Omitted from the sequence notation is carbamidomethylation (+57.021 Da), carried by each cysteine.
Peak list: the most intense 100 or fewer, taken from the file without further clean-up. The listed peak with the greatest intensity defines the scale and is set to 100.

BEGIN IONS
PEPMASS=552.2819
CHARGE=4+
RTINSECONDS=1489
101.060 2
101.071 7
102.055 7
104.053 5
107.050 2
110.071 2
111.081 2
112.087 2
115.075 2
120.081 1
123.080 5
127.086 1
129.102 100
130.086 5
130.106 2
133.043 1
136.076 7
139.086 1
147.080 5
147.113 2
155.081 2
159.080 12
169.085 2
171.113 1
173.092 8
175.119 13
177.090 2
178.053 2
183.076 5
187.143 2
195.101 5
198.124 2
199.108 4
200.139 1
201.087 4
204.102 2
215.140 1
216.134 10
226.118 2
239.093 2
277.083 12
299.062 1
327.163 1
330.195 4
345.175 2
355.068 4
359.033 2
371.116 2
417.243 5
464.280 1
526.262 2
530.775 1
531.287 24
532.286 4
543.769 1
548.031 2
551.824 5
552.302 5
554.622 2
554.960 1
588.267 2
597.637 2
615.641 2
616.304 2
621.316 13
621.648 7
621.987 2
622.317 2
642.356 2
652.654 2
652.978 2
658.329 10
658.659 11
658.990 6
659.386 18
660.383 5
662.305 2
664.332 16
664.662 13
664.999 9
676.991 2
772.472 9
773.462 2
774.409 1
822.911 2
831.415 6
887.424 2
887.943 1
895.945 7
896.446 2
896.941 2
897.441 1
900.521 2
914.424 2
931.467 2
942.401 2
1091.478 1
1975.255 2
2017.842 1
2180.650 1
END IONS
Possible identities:
* SKEAENSRLCMQIKNLER, near certain
Elemental formula: C89H156N30O31S2; Monoisotopic mass: 2205.0994 Da; Mass error: -0.4 ppm; Cleavages seen: 12 of 17; Residues whose order the peaks leave open: S1-K2, S7-C10, L16-E17
Peaks accounted for: 175.119 y1; 417.243 y3; 531.287 y4; 659.386 y5; 330.195 y5++; 772.472 y6; 900.521 y7; 774.409 y12++; 554.622 y13+++; 895.945 y14++; 597.637 y14+++; 931.467 y15++; 621.316 y15+++; 664.332 y16+++; 216.134 b2; 345.175 b3; 173.092 b3++; 588.267 b10++; 642.356 y5-NH3; 822.911 y13-NH3++; 887.424 y14-NH3++; 198.124 b2-H2O; 199.108 b2-NH3; 327.163 b3-H2O; 548.031 prec-NH3++++; 101.071 Imm-Q; 102.055 Imm-E; 104.053 Imm-M; 112.087 Imm-R-NH3; 133.043 Imm-C(cam); 532.286 y4 M+1; 554.960 y13+++ M+1; 621.648 y15+++ M+1; 621.987 y15+++ M+2; 622.317 y15+++ M+3; 664.662 y16+++ M+1; 664.999 y16+++ M+2; 896.446 y14++ M+1; 896.941 y14++ M+2; 897.441 y14++ M+3

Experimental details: In terms of species, the sample is from Homo sapiens. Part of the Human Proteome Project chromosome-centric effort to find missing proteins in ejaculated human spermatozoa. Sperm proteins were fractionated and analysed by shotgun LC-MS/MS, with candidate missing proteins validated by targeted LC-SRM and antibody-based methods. Sample details: material: ejaculated spermatozoa. enzyme=trypsin. Acquired with HCD fragmentation.